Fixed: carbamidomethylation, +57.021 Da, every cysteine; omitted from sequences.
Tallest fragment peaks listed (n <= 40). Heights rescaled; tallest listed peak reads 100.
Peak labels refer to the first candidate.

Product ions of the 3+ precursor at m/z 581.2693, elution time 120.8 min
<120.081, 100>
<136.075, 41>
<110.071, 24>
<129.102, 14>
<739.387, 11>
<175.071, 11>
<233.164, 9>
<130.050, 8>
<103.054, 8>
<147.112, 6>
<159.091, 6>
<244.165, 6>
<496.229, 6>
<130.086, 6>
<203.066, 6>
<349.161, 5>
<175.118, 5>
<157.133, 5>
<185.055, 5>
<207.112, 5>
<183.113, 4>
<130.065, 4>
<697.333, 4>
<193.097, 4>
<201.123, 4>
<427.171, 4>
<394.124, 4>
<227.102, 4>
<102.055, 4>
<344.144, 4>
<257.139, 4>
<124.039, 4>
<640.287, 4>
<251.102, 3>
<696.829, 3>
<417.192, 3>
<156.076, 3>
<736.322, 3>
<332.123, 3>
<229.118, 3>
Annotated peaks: 120.08 (immonium F); 136.08 (immonium Y); 110.07 (immonium H); 129.10 (y1-18); 739.39 (y6); 175.07 (a2); 147.11 (y1); 244.17 (y2); 496.23 (internal FPNH); 130.09 (y1-17); 203.07 (b2); 349.16 (internal PNH); 185.06 (b2-18); 697.33 (y11^2 iso1); 201.12 (internal LD-28); 394.12 (internal DDY); 344.14 (internal LDD); 640.29 (y10^2); 696.83 (y11^2); 332.12 (b3-18); 229.12 (internal LD)
Ranked matches:
* DSFLDDYFPNHFPK | probable
Modified residues: none
Chemical formula: C83H108N18O24
Calculated monoisotopic mass: 1740.7784 Da
Mass error: +4.4 ppm
Share of listed intensity explained: 75%
Cleavages seen: 6 of 13
Protein's organism: Brugia malayi
Residues whose order the peaks leave open: D1-S2, D5-F8, P9-F12

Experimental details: Origin (species): Brugia malayi. Sample details: material: microfilariae; time: microfilariae; treatment: PNGase F deglycosylation in 18O water; extract: total tryptic peptides (no enrichment). Protein cleavage by trypsin. Spectra from Q Exactive, fragmentation method HCD.